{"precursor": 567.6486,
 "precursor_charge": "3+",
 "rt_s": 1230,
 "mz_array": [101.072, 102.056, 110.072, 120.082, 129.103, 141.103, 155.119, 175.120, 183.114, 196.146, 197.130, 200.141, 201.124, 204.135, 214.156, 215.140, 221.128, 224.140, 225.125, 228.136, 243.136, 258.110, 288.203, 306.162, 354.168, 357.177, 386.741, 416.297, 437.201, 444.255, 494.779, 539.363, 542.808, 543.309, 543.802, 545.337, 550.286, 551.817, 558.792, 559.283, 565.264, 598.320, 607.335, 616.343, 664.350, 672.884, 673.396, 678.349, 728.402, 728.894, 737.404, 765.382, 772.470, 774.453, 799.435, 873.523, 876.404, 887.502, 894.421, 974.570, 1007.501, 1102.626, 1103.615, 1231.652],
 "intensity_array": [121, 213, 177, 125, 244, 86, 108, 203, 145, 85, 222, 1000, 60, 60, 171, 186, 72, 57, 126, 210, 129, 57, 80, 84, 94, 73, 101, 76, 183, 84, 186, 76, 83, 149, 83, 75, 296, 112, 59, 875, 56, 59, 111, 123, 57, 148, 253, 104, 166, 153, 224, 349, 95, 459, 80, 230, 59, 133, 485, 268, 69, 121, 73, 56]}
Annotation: y1 (175.120), y2 (288.203), y3 (416.297), y4 (545.337), y5 (673.396), y6 (774.453), y7 (873.523), y8 (974.570), y9 (1102.626), y9^2 (551.817), y10 (1231.652), y10^2 (616.343), y11^2 (672.884), y12^2 (737.404), b2 (228.136), b3 (357.177), y9-H2O^2 (542.808), y9-NH3^2 (543.309), y10-H2O^2 (607.335), y12-H2O^2 (728.402), y12-NH3^2 (728.894), a2 (200.141), int. TV-H2O (183.114), int. TV (201.124), int. IE-CO (215.140), int. IE-H2O (225.125), int. IE (243.136), int. EQ (258.110), Imm-Q (101.072), Imm-E (102.056)
Proposed peptide: NIELEQTVTQEKLR
Reliability: 99%
Close rivals: none
Mods: none
Monoisotopic mass: 1699.9105 Da
Share of listed intensity explained: 51%
Source protein: Flotillin, C-terminal domain protein (DEACI_0823, A0A8S0WWC2)
Measured neutral mass: 1699.924 Da
Order not fixed by the main ion series: N1-I2

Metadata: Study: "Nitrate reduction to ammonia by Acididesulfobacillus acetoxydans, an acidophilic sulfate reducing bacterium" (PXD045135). Organism(s): Acididesulfobacillus acetoxydans. Experimental condition: strain: DSM 29876; material: cells; medium: anoxic basal medium with glycerol and yeast extract; time: mid-exponential phase; treatment: nitrate as electron acceptor (20 mM nitrate). Proteins were subjected to digestion with trypsin. Fragment spectra were generated by HCD and measured on Orbitrap Exploris 480.